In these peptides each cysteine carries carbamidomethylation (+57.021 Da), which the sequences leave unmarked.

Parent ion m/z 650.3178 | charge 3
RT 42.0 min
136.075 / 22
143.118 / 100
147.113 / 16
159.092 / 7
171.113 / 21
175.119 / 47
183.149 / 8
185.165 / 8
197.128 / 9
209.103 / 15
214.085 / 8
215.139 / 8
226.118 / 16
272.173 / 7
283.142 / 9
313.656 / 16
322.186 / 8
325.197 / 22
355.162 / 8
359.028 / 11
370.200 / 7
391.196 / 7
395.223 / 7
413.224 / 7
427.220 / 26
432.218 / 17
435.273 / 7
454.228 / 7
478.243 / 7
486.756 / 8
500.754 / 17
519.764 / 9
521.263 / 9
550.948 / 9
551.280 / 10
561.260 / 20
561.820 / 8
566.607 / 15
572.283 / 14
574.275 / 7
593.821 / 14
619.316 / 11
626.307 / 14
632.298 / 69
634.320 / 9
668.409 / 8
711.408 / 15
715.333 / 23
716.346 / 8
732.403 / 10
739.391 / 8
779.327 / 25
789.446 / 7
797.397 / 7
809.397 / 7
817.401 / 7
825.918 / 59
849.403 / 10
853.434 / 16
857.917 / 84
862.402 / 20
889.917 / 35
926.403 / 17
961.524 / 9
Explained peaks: 143.118: a2; 857.917: y15-CH4SO++; 632.298: y5; 175.119: y1; 889.917: y15++; 779.327: y6; 715.333: y6-CH4SO; 325.197: internal PAR; 171.113: b2; 561.260: y4; 862.402: y7-CH4SO; 432.218: y3; 926.403: y7; 626.307: internal PARPGM[Oxidation]
Match: GLPARPGM[Oxidation]LNFM[Oxidation]AEQER, 0.98
Chemical formula: C82H133N25O26S2; Theoretical neutral mass: 1947.9295 Da; Error: +1.1 ppm; Intensity explained: 48%; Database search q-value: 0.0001; Precursor neutral mass: 1947.932 Da; Order taken from the database: G1-L2, P3-N10, Q15-E16

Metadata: The material is from Moorella thermoacetica ATCC 39073. Experimental condition: strain: ATCC 39073; material: spores; treatment: sporulation at 55 °C; medium: meat liver agar; extract: total spore protein extract. Proteins were subjected to digestion with trypsin. MS2 spectra: HCD, acquired on Exactive Plus.